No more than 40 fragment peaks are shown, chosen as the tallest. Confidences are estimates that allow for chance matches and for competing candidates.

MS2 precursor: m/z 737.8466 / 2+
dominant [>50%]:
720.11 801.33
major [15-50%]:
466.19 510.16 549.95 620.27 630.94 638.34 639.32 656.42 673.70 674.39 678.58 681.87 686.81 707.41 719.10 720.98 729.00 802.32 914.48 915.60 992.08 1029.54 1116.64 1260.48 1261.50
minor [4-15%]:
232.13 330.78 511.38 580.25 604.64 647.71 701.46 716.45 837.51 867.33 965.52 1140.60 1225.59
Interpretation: LTGSSDLYQYDGR 99%
Modified residues: none
Elemental formula: C63H95N17O24
Precursor error: +3.4 ppm
Intensity explained: 59%
Backbone bonds with an ion: 8 of 12
Source protein: Glycogen debranching enzyme (GRAN_4347, A0A4Q0SW07)
Residues: 431-443
Neutral mass: 1473.679 Da
Fragment ions:
232.13  y2
510.16  y4
638.34  y5
801.33  y6
914.48  y7
1029.54  y8
1116.64  y9
1260.48  y11
630.94  y11++
674.39  b7
837.51  b8
965.52  b9
620.27  y5-H2O
549.95  y9-H2O++
656.42  b7-H2O
1225.59  b11-H2O
729.00  prec-H2O++
639.32  y5 M+1
802.32  y6 M+1
915.60  y7 M+1
1261.50  y11 M+1

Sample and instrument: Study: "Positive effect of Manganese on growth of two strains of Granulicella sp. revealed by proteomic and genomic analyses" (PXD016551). Sample origin: Granulicella sp. The enzyme used for digestion was trypsin. Fragmentation was carried out by CID, with LTQ Orbitrap Velos as the instrument. Expect fragment mass errors of up to 0.5 m/z.